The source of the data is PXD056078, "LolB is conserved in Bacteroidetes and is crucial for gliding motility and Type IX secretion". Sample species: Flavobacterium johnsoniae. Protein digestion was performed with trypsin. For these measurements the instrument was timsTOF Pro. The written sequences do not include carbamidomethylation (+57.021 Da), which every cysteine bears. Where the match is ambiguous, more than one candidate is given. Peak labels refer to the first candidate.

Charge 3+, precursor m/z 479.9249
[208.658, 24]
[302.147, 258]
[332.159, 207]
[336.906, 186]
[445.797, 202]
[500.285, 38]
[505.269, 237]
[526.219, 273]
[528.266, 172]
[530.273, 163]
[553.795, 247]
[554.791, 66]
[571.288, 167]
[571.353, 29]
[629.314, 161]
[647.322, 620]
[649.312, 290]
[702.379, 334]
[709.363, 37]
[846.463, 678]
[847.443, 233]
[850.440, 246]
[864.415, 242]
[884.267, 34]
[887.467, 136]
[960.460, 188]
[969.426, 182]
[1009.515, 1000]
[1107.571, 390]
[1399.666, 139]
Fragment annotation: 647.322 -> y5; 846.463 -> y7; 1009.515 -> y8; 505.269 -> y8++; 553.795 -> y9++; 500.285 -> y4-H2O; 629.314 -> y5-H2O
Possible sequences:
  AFIPYAKEELEK	0.90
Modified residues: none | Precursor error: -1.6 ppm | Intensity explained: 42% | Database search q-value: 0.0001 | Neutral mass: 1436.753 Da